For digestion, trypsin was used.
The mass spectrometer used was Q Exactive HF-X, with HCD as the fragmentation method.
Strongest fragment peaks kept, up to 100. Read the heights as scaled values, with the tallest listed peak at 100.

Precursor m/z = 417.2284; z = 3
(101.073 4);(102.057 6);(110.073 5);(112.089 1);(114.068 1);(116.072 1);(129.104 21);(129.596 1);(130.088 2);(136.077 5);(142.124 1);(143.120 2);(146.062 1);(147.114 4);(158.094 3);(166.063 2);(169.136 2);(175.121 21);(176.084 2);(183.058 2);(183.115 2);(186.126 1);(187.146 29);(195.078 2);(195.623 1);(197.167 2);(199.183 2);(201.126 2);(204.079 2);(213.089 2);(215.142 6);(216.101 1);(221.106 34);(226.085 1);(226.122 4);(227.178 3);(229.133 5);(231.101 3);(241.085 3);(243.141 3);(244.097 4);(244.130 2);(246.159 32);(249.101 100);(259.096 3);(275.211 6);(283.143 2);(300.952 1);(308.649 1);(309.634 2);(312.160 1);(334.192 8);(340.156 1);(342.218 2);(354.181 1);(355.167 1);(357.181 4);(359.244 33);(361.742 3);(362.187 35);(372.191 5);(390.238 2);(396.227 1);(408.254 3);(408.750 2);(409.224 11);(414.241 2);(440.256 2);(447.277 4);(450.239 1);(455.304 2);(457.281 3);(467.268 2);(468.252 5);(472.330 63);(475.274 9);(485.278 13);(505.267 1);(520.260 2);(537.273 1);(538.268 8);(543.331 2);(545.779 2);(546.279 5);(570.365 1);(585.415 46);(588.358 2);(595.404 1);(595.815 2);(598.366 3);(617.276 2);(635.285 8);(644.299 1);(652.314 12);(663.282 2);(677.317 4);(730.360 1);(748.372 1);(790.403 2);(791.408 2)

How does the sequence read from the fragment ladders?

The precursor sits at m/z 417.2284 with charge 3+, so the neutral mass is 1248.663 Da.

For the y series, read from the C-terminus and start from water plus a proton (19.018):
y1 175.121: +156.103 = R
y2 246.159: +71.038 = A
y3 409.224: +163.065 = Y
y4 538.268: +129.044 = E
y5 652.314: +114.046 = N
Last y ion to MH+: 597.36 = a gap, left open

In the b series, reading runs from the N-terminus and begins at a proton (1.007):
b? 372.191: +371.184 = a gap, left open
b? 485.278: +113.087 = L/I
b? 598.366: +113.088 = L/I

Sequence with mass gaps: (371.184 Da)LLNEYAR. Mass does not tell L from I, so L stands for either.

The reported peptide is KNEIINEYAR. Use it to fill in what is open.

KNE accounts for the 371.184 gap (calc. 371.180).
Peptide mass: 1248.646 Da (calculated).

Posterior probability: 99%
Fragment assignments: immonium E (102.06); immonium R-NH3 (112.09); immonium Y (136.08); y1-NH3 (158.09); y1 (175.12); b2-NH3 (226.12); y2-NH3 (229.13); b4^2+ (243.14); y2 (246.16); b3-H2O (354.18); b3-NH3 (355.17); int NEI (357.18); b3 (372.19); y3 (409.22); a4 (457.28); b4-H2O (467.27); b4-NH3 (468.25); b4 (485.28); y4-H2O (520.26); y4 (538.27); a5 (570.37); b5 (598.37); y5-NH3 (635.29); y5 (652.31); y6-NH3 (748.37)